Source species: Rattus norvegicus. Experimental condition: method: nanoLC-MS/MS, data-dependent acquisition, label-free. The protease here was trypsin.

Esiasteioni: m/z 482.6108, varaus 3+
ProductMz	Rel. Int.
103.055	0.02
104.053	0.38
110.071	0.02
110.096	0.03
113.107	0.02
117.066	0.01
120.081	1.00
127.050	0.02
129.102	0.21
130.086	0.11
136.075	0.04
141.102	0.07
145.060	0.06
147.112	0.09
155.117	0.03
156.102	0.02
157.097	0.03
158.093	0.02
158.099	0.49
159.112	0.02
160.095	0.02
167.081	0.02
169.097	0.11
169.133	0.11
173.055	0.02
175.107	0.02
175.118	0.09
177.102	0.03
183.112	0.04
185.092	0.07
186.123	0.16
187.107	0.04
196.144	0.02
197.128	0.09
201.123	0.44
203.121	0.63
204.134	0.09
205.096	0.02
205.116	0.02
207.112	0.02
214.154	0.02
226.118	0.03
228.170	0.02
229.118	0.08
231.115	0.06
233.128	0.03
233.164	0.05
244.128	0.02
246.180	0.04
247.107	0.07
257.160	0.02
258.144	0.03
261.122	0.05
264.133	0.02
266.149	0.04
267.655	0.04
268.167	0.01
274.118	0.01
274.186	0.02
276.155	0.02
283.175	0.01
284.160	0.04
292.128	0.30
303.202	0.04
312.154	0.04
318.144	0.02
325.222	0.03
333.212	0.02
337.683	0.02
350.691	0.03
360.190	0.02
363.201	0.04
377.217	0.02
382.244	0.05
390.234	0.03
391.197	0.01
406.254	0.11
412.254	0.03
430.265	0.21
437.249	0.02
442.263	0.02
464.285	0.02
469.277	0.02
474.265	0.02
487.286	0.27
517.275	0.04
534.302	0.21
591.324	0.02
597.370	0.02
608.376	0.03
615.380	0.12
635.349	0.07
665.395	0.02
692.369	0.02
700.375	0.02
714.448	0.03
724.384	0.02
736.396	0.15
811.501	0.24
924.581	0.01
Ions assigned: y(1) +K at 147.112, y(2) +V at 246.180, y(3) +S at 333.212, y(4) +P at 430.265, y(5) +K(cam) at 615.380, y(6) +V at 714.448, y(7) +P at 811.501, y(7)++ at 406.254, y(8) +I at 924.581, b(2) +MV at 231.115, b(3) +S at 318.144, y(1)-H2O at 129.102, y(1)-NH3 at 130.086, y(2)-H2O at 228.170, y(4)-H2O at 412.254, y(5)-H2O at 597.370, a(2) at 203.121, internal VSG-H2O at 226.118, internal VSG at 244.128, internal PSV-H2O at 266.149, internal SGF-H2O at 274.118, internal PSV at 284.160, internal SGF at 292.128, internal PVK(cam) at 382.244, internal VSGF at 391.197, internal VK(cam)PS at 469.277, internal PVK(cam)PSV at 665.395, immonium M at 104.053, immonium F at 120.081
Potential peptides:
- MVSGFIPVK(cam)PSVK: likely